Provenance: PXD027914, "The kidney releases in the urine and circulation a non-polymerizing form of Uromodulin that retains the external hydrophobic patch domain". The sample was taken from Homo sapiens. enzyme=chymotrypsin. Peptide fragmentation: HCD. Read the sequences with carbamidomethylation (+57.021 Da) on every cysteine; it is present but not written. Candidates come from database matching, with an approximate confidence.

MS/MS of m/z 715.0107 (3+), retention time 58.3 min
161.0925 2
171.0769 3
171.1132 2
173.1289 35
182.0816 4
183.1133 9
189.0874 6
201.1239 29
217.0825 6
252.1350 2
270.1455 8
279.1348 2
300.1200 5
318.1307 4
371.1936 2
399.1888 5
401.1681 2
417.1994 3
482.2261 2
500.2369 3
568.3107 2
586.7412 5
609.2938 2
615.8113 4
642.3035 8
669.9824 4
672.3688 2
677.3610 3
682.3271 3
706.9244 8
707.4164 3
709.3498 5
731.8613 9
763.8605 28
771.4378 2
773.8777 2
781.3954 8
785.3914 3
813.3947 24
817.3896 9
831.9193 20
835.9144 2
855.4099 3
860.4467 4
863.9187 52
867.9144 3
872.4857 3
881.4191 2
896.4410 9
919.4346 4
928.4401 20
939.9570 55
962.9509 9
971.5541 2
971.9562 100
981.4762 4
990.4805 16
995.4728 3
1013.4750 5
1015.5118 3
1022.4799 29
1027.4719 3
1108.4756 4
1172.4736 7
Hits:
  VTSETVVRVPM[Oxidation]MSREDQY 55%
  VTSETVVRVPMM[Oxidation]SREDQY 45%
Identified fragments for the first candidate:
m/z 161.0925: int. TS-CO
m/z 171.0769: int. TS-H2O
m/z 173.1289: a2
m/z 182.0816: y1
m/z 183.1133: b2-H2O
m/z 189.0874: int. TS
m/z 201.1239: b2
m/z 217.0825: int. SE
m/z 270.1455: b3-H2O
m/z 300.1200: int. TSE-H2O
m/z 318.1307: int. TSE
m/z 399.1888: b4-H2O
m/z 417.1994: b4
m/z 500.2369: b5-H2O
m/z 586.7412: y9++
m/z 731.8613: y12-CH4SO++
m/z 763.8605: y12++
m/z 781.3954: y13-CH4SO++
m/z 813.3947: y13++
m/z 831.9193: y14-CH4SO++
m/z 855.4099: y14-NH3++
m/z 863.9187: y14++
m/z 872.4857: b8
m/z 896.4410: y15-CH4SO++
m/z 919.4346: y15-H2O++
m/z 928.4401: y15++
m/z 939.9570: y16-CH4SO++
m/z 962.9509: y16-H2O++
m/z 971.5541: b9
m/z 971.9562: y16++
m/z 981.4762: b17++
m/z 990.4805: y17-CH4SO++
m/z 1013.4750: y17-H2O++
m/z 1022.4799: y17++
m/z 1108.4756: y9-CH4SO
m/z 1172.4736: y9